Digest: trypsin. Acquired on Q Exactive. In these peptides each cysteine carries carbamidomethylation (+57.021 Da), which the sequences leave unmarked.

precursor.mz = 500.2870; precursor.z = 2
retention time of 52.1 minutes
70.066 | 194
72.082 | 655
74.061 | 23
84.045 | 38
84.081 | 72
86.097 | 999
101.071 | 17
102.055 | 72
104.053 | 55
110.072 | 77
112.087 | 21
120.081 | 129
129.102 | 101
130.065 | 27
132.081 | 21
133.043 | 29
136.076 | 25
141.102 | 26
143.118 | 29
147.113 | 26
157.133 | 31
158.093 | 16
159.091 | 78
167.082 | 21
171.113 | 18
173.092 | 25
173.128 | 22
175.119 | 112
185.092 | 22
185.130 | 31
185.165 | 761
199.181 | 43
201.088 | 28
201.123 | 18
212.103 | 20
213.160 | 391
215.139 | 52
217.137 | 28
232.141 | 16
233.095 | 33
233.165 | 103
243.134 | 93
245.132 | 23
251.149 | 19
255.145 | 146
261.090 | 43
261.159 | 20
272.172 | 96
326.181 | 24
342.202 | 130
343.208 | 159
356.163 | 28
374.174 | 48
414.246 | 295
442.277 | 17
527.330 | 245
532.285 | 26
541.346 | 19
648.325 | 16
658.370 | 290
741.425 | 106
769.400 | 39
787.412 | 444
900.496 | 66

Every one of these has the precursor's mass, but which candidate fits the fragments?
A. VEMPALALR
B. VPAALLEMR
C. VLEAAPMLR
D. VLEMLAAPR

Answer: D
Totals of matched b and y ions: 2 for A, 2 for B, 6 for C and 10 for D.

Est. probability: 0.99
What each peak is: 86.097 -> imm(L/I) | 185.165 -> a2 | 72.082 -> imm(V) | 787.412 -> y7 | 213.160 -> b2 | 414.246 -> y4 | 658.370 -> y6 | 527.330 -> y5 | 70.066 -> imm(P) | 343.208 -> y3 | 255.145 -> y2-NH3 | 342.202 -> b3 | 175.119 -> y1 | 272.172 -> y2 | 243.134 -> int(LE) | 102.055 -> imm(E) | 900.496 -> y8 | 104.053 -> imm(M) | 215.139 -> int(LE-CO) | 374.174 -> int(LEM) | 261.090 -> int(EM) | 769.400 -> y7-H2O | 84.045 -> imm(E-H2O) | 233.095 -> int(EM-CO) | 217.137 -> int(ML-CO) | 356.163 -> int(LEM-H2O) | 326.181 -> y3-NH3 | 245.132 -> int(ML) | 112.087 -> imm(R-NH3) | 158.093 -> y1-NH3